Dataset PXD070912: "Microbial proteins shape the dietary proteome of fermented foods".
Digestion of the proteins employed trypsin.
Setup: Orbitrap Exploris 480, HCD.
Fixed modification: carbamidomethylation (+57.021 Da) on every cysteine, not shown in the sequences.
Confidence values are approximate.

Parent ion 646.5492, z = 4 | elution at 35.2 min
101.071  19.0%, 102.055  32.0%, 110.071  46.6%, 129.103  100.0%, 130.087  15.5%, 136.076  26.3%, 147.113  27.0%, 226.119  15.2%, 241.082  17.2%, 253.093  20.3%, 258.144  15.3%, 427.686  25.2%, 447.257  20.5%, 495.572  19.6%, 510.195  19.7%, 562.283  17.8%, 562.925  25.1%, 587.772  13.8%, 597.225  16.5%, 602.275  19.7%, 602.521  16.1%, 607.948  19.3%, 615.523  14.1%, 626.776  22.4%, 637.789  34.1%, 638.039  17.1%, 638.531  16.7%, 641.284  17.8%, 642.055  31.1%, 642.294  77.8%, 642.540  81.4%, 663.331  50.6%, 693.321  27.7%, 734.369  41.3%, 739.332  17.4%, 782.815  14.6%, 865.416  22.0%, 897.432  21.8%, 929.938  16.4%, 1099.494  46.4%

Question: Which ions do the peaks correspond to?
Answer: y1 (147.113), y4 (447.257), y5 (562.283), y6 (663.331), y7 (734.369), y8 (897.432), y10 (1099.494), y16^2 (865.416), y17^2 (929.938), b2 (253.093), b4 (510.195), b5 (597.225), b7^2 (427.686), b12^2 (693.321), b13^3 (495.572), b15^3 (562.925), y1-H2O (129.103), y1-NH3 (130.087), y2-NH3 (258.144), prec-H2O^4 (642.055), prec-NH3^4 (642.294), immonium Q (101.071), immonium E (102.055), immonium H (110.071), immonium Y (136.076), prec-NH3^4+i (642.540)

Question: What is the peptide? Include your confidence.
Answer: HDQESKESTTNKVSDYATDTAQK
Estimated confidence: confident, 99%

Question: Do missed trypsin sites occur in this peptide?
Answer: 2: after K6 and K12.